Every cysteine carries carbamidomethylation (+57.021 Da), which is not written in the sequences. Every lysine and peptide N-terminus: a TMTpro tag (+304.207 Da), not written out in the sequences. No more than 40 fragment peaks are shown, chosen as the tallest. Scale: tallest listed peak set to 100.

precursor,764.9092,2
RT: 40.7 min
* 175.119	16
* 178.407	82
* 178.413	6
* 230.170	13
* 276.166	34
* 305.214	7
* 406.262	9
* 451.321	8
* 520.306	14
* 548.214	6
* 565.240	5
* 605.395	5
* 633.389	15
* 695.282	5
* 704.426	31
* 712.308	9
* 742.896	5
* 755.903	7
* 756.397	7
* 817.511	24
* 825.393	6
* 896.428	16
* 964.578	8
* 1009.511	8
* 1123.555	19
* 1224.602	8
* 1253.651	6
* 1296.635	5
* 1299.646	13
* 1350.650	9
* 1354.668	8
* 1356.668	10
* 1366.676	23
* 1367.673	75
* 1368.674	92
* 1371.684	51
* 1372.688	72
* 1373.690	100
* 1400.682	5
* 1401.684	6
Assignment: TNIAIFCETR, almost certain
Theoretical neutral mass: 1527.8040 Da
Precursor mass error: -0.1 ppm
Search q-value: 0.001
Peak assignments:
y1: 175.119
y2: 276.166
intact tag: 305.214
b1: 406.262
b2: 520.306
y4-NH3: 548.214
y4: 565.240
a3: 605.395
b3: 633.389
y5-NH3: 695.282
b4: 704.426
y5: 712.308
parent-H2O(2+): 755.903
parent-NH3(2+): 756.397
b5: 817.511
y6: 825.393
y7: 896.428
b6: 964.578
y8: 1009.511
y9: 1123.555
b8: 1253.651

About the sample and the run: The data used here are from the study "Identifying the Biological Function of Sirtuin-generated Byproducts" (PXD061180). Biological source: Homo sapiens. The digestion used trypsin. Precursors were fragmented using HCD; instrument: Orbitrap Fusion Lumos.